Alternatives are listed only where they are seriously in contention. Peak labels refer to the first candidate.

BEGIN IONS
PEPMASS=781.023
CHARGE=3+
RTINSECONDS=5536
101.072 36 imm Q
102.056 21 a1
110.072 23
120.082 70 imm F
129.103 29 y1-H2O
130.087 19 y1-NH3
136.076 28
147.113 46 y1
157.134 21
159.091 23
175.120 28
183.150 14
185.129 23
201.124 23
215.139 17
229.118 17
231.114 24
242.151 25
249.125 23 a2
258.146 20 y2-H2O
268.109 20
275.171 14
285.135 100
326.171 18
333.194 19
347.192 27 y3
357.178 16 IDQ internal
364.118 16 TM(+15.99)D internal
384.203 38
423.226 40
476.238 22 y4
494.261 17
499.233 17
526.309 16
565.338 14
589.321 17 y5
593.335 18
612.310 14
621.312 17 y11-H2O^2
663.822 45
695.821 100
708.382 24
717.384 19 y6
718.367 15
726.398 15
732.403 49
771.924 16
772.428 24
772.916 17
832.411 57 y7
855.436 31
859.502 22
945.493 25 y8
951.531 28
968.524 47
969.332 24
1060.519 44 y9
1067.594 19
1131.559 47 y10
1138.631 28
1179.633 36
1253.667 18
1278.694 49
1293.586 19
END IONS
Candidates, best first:
1) EFEETM(+15.99)DALQADIDQLEAEK, probability 99%
Mods: oxidation on M6
Matched intensity: 32%
Bond coverage: 9 of 19
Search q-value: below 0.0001
Source protein: Dynactin subunit 1 (DCTN1, Q14203)
Position in protein: 1011-1030
Order not shown by the fragments: E1-Q10, A18-E19
Probably mixed in: FHVDISLTDFIQK/2 at m/z 781.92, with y2 275.171, b2 285.135, b3 384.203, b4 499.233, y10 1179.633, y11 1278.694

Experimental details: Origin (species): Homo sapiens. The study asks how knockdown of the polyadenylation factor CPSF6 alters temperature compensation of the circadian clock in human U-2 OS cells. Control (non-silencing shRNA) and CPSF6 knockdown cells were grown at 32, 37 and 39 °C in four replicates each. Proteomes were compared alongside 3′-end RNA-seq. Conditions of this sample: strain: U-2 OS; material: cells. Enzyme: trypsin. Mass spectrometer: Q Exactive HF. Fragmentation method: HCD.